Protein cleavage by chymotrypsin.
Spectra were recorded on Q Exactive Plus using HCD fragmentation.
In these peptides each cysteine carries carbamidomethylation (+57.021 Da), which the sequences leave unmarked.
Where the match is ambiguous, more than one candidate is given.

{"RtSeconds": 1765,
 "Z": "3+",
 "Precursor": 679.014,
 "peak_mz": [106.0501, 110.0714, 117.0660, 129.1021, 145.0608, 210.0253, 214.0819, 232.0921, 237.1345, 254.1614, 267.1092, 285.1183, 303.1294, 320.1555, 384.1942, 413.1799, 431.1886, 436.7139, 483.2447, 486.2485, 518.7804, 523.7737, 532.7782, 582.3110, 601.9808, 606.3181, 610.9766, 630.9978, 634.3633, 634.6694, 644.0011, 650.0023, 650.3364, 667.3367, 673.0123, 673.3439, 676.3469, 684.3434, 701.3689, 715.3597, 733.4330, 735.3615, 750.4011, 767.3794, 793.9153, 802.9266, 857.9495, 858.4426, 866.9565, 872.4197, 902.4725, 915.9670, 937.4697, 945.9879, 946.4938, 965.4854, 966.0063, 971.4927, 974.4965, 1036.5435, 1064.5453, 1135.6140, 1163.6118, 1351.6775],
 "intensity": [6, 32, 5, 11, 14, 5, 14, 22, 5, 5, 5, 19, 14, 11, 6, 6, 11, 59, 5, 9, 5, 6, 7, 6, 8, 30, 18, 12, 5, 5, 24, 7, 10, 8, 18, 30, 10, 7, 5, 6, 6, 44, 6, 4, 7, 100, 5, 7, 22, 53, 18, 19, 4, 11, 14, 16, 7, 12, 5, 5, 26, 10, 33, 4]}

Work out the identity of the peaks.
106.05: y1+, 606.32: y6+, 735.36: y7+, 872.42: y8+, 436.71: y8++, 971.49: y9+, 486.25: y9++, 1351.68: y13+, 676.35: y13++, 802.93: y15++, 866.96: y16++, 902.47: y17++, 945.99: y18++, 631.00: y18+++, 974.50: y19++, 650.00: y19+++, 145.06: b2+, 232.09: b3+, 303.13: b4+, 431.19: b5+, 684.34: b7+, 965.49: b10+, 483.24: b10++, 1064.55: b11+, 532.78: b11++, 1163.61: b12+, 582.31: b12++, 715.36: b14++, 915.97: b18++, 667.34: y13-H2O++, 793.92: y15-H2O++, 857.95: y16-H2O++, 858.44: y16-NH3++, 937.47: y18-NH3++, 214.08: b3-H2O+, 285.12: b4-H2O+, 413.18: b5-H2O+, 523.77: b11-H2O++, 117.07: a2+, 1135.61: a12+, 673.01: parent-H2O+++, 673.34: parent-NH3+++, 237.13: internal VH, 254.16: internal PR, 267.11: internal HE, 634.36: internal PRPPSV, 110.07: imm H, 650.34: y19+++ isotope, 946.49: y18++ isotope

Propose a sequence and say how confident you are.
SGSAQPRPPSVVHESRSAVS
Match probability: 99%
Close rivals: n/a